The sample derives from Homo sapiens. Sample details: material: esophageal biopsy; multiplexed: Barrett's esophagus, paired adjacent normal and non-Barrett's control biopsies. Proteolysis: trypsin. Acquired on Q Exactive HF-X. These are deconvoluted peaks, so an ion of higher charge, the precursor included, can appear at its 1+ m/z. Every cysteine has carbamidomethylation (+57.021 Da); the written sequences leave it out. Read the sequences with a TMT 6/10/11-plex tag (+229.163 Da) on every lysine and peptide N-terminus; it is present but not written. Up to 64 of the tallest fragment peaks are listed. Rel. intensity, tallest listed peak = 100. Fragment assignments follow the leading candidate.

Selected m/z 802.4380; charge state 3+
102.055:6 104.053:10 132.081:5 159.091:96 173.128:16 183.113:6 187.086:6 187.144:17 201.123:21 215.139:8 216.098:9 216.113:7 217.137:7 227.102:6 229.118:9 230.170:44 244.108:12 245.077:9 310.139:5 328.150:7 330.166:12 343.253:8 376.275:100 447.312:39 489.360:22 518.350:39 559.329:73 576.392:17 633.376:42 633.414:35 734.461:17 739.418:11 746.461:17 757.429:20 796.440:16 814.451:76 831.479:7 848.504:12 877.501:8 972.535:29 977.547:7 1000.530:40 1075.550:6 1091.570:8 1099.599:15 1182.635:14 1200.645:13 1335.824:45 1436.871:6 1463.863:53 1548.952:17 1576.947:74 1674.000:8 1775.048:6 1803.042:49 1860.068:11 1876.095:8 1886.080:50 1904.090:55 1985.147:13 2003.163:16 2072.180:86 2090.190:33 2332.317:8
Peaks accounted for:
376.275  y1
489.360  y2
576.392  y3
633.414  y4
734.461  y5
848.504  y6
977.547  y7
343.253  b1
559.329  b3
757.429  b5
814.451  b6
1000.530  b7
1099.599  b8
1200.645  b9
831.479  y6-NH3
1075.550  y8-NH3
739.418  b5-H2O
1182.635  b9-H2O
972.535  a7
330.166  internal TID
102.055  E immonium
159.091  W immonium
230.170  cleaved tag
Peptide call: LTDPTGWVTIDENTGSIK 99%
Mods: only the fixed ones | Chemical formula: C101[13C]8H175N23[15N]2O35 | Calculated mass: 2404.2892 Da | Precursor mass error: +1.3 ppm | Share of listed intensity explained: 44% | Bonds covered: 14 of 17 | Protein: Desmocollin-2 (DSC2, Q02487) | Taxon: Homo sapiens | Observed mass: 2404.292 Da